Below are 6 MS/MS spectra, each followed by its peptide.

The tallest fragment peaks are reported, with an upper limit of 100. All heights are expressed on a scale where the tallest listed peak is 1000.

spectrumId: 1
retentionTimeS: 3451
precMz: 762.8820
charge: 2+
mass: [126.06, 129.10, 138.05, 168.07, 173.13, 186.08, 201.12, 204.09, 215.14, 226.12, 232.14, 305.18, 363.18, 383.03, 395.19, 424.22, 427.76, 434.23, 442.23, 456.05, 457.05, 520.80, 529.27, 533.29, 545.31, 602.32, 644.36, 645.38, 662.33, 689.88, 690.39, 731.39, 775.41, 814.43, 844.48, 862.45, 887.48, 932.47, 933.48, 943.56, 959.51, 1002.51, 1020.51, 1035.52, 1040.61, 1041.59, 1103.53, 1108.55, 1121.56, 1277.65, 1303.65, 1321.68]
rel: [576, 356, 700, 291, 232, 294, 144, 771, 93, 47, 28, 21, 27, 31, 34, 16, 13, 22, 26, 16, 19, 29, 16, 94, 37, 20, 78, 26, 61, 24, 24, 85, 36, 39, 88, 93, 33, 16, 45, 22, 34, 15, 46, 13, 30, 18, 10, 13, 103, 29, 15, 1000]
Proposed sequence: TVTSASIEGLMGR, carrying O-linked sugar of composition HexNAc1 (+203.079 Da) at an undetermined site
Estimated confidence: fairly confident
Peak assignments: Y0 = 1321.68, HexNAc = 204.09, HexNAc fragment = 138.05, HexNAc-H2O = 186.08, HexNAc-2H2O = 168.07, a2 = 173.13, b2 = 201.12, y11 = 1121.56, y5 = 533.29, y8 = 862.45, y6 = 662.33, y10 = 1020.51, y9 = 933.48, y7 = 775.41, b10 = 959.51, y2 = 232.14, y3 = 363.18, b5-H2O = 442.23, b6-H2O = 529.27, y10-H2O = 1002.51

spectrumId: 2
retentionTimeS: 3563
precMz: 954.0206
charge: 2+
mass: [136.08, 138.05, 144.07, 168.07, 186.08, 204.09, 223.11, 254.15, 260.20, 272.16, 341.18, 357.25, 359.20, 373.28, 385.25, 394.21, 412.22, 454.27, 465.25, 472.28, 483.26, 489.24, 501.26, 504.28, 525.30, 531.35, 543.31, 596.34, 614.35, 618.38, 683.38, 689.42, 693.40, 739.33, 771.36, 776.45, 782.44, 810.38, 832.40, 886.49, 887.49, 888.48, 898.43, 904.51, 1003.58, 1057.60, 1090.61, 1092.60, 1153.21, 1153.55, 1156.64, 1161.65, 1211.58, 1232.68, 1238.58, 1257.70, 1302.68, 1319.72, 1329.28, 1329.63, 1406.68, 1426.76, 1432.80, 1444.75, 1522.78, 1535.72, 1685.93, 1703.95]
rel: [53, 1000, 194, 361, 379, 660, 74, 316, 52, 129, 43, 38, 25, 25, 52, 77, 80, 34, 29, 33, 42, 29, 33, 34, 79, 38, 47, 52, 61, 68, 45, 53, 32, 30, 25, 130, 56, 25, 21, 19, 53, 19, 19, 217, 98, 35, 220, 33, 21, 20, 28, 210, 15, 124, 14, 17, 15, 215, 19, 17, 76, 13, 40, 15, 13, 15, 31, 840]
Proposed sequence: ATVISAASVQSASSAIIK, carrying O-linked sugar of composition HexNAc1 (+203.079 Da) at an undetermined site
Estimated confidence: fairly confident
Peak assignments: HexNAc fragment = 138.05, Y0 = 1703.95, HexNAc = 204.09, HexNAc-H2O = 186.08, HexNAc-2H2O = 168.07, b3-H2O = 254.15, y11 = 1090.61, y9 = 904.51, y14 = 1319.72, y12 = 1161.65, HexNAc fragment = 144.07, y8 = 776.45, b3 = 272.16, y13 = 1232.68, y10 = 1003.58, b6-H2O = 525.30, y6 = 618.38, b7 = 614.35, b9-H2O = 782.44, y9-NH3 = 887.49, y7 = 689.42, b7-H2O = 596.34, b4 = 385.25, y2 = 260.20, b6 = 543.31, b8-H2O = 683.38, y15 = 1432.80, a4 = 357.25, y5 = 531.35, b5-H2O = 454.27, b5 = 472.28, internal SSAI = 359.20, y3 = 373.28, y9-H2O = 886.49, b16-H2O = 1426.76

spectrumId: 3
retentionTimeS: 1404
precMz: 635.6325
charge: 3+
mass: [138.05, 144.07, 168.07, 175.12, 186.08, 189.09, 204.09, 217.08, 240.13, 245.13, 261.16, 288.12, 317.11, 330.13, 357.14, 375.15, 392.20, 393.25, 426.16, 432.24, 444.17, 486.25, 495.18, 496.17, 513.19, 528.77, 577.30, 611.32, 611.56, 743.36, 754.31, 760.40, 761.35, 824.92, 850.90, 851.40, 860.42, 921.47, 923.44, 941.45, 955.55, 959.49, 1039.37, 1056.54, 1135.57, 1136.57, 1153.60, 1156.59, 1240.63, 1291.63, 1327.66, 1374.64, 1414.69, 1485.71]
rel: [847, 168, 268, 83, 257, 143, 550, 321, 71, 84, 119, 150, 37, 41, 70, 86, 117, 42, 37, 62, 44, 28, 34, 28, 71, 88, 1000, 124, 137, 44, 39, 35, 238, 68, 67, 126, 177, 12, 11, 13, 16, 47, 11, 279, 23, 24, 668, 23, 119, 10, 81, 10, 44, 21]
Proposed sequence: SEASSSPPVVTSSSHSR with O-linked sugar of composition HexNAc1 (+203.079 Da) (unlocalised)
Estimated confidence: fairly confident
Peak assignments: y11++ = 577.30, HexNAc fragment = 138.05, y11 = 1153.60, HexNAc = 204.09, b2 = 217.08, y10 = 1056.54, HexNAc-2H2O = 168.07, HexNAc-H2O = 186.08, y7 = 761.35, y8 = 860.42, HexNAc fragment = 144.07, b3 = 288.12, a2 = 189.09, Y0++ = 851.40, y12 = 1240.63, y10++ = 528.77, b4 = 375.15, y1 = 175.12, y13 = 1327.66, b4-H2O = 357.14, y9 = 959.49, b5-H2O = 444.17, y15++ = 743.36, y14 = 1414.69, internal PPVV = 393.25, y11-NH3 = 1136.57, y11-H2O = 1135.57, b10 = 941.45, b10-H2O = 923.44

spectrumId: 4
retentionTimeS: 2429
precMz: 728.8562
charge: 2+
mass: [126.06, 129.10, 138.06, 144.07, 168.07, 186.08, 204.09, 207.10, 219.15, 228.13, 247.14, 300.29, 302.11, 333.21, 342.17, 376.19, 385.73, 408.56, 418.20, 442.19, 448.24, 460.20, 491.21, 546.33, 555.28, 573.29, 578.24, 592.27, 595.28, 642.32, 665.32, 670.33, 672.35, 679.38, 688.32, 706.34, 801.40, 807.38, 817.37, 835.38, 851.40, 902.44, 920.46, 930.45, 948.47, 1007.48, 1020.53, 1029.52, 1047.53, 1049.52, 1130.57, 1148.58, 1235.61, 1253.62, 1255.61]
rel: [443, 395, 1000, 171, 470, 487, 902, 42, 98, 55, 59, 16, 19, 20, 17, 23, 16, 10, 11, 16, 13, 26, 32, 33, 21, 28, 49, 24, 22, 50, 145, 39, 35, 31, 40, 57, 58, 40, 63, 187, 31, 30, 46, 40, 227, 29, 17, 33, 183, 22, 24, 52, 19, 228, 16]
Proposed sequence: FVEDSKEIVTS, carrying O-linked sugar of composition HexNAc1 (+203.079 Da) at an undetermined site
Estimated confidence: fairly confident
Peak assignments: HexNAc fragment = 138.06, HexNAc = 204.09, HexNAc-H2O = 186.08, HexNAc-2H2O = 168.07, Y0 = 1253.62, b8 = 948.47, b7 = 835.38, b9 = 1047.53, HexNAc fragment = 144.07, a2 = 219.15, b7-H2O = 817.37, b2 = 247.14, b6 = 706.34, b10 = 1148.58, b5 = 578.24, y2 = 207.10, b8-H2O = 930.45, a7 = 807.38, b9-H2O = 1029.52, b4 = 491.21, y9 = 1007.48, internal EDSK = 460.20, b10-H2O = 1130.57, b3 = 376.19

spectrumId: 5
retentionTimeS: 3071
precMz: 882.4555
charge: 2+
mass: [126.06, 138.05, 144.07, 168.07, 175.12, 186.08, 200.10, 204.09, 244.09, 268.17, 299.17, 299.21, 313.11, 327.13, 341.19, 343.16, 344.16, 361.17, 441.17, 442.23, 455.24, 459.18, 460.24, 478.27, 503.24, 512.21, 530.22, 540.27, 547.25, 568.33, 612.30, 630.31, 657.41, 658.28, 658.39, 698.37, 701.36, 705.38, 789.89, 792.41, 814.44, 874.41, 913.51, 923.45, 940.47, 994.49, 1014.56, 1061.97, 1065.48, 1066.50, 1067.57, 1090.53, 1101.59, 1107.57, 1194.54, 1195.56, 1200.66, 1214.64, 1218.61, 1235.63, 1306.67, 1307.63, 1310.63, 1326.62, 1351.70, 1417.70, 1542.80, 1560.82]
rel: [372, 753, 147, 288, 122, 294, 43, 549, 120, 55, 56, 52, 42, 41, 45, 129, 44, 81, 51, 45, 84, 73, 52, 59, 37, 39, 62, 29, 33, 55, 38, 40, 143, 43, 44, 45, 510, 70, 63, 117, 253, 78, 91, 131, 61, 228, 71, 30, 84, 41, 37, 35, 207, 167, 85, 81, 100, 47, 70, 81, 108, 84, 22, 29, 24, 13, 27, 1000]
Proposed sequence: SSSVVSTVLPGPSSTR and O-linked sugar of composition HexNAc1 (+203.079 Da), position not fixed by the fragments
Estimated confidence: fairly confident
Peak assignments: Y0 = 1560.82, HexNAc fragment = 138.05, HexNAc = 204.09, y7 = 701.36, HexNAc-H2O = 186.08, HexNAc-2H2O = 168.07, y8 = 814.44, y11 = 1101.59, HexNAc fragment = 144.07, b4-H2O = 343.16, y1 = 175.12, b3-H2O = 244.09, y12 = 1200.66, y9 = 913.51, b4 = 361.17, internal LPG = 268.17, b5 = 460.24, b5-H2O = 442.23, b7-H2O = 630.31

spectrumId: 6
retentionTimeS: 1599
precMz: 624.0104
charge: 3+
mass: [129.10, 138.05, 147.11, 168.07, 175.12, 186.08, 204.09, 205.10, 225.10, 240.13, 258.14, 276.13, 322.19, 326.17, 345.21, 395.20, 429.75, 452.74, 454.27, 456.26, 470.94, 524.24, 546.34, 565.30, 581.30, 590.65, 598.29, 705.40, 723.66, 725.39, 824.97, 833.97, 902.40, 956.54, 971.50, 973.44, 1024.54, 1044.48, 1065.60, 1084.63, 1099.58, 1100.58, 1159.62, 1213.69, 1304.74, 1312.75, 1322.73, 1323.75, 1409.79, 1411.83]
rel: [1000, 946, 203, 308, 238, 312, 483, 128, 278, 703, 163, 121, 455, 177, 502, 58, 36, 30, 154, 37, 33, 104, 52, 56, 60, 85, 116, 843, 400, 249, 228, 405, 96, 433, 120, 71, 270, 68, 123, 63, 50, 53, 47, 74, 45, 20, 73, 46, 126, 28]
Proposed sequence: EKPVEKPAVSTGVPTK, carrying O-linked sugar of composition HexNAc1 (+203.079 Da) at an undetermined site
Estimated confidence: fairly confident
Peak assignments: y1-H2O = 129.10, HexNAc fragment = 138.05, y14++ = 705.40, b2-H2O = 240.13, y3 = 345.21, HexNAc = 204.09, y10 = 956.54, Y0++ = 833.97, HexNAc-H2O = 186.08, HexNAc-2H2O = 168.07, y1 = 147.11, internal PVE = 326.17, b2 = 258.14, b4 = 454.27, y14 = 1409.79, b10 = 1065.60, y12 = 1213.69, b13 = 1322.73, y11 = 1084.63, b5-H2O = 565.30, b13-H2O = 1304.74, y13 = 1312.75

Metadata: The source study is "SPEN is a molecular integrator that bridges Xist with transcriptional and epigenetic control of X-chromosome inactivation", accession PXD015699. The sample was prepared from Mus musculus. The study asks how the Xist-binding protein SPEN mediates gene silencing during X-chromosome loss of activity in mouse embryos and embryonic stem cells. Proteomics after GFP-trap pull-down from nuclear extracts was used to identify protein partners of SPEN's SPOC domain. The digesting enzyme was trypsin. Fragmentation was carried out by HCD, with Q Exactive HF-X as the instrument.